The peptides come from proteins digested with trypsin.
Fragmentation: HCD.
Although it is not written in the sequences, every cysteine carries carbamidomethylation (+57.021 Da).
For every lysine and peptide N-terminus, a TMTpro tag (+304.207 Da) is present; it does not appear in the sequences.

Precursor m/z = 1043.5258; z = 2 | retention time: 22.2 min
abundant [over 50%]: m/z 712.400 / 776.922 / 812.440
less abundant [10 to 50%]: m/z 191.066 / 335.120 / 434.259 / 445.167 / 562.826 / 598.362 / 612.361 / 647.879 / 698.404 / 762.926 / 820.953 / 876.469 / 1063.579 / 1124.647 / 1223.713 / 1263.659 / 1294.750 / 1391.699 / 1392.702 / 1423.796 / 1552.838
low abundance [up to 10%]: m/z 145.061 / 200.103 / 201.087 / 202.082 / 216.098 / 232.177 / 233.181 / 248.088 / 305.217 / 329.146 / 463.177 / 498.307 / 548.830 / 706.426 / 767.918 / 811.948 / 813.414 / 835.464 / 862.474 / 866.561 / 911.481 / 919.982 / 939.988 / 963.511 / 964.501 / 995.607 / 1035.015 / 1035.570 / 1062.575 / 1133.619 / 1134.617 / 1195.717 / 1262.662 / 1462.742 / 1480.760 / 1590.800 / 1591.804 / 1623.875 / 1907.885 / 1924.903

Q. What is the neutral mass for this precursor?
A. In daltons, 2085.037, from (m/z − 1.00728) × 2.

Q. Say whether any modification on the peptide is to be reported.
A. No, none.

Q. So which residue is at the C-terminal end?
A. Aspartate [D].

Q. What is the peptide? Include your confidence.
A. EKEEVAEEAQSGGD (99%)

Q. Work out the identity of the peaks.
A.
  145.061 int SG
  191.066 y2
  200.103 int AQ
  201.087 int AE
  202.082 int SGG
  216.098 int QS
  248.088 y3
  305.217 whole tag
  329.146 int EAQ
  335.120 y4
  434.259 b1
  445.167 y5-H2O
  463.177 y5
  712.400 b7^2
  767.918 b8-H2O^2
  776.922 b8^2
  812.440 b9^2
  866.561 b2
  876.469 b10^2
  911.481 b11-NH3^2
  919.982 b11^2
  939.988 b12-NH3^2
  995.607 b3
  1035.015 precursor-NH3^2
  1124.647 b4
  1195.717 a5
  1223.713 b5
  1294.750 b6
  1423.796 b7
  1552.838 b8
  1623.875 b9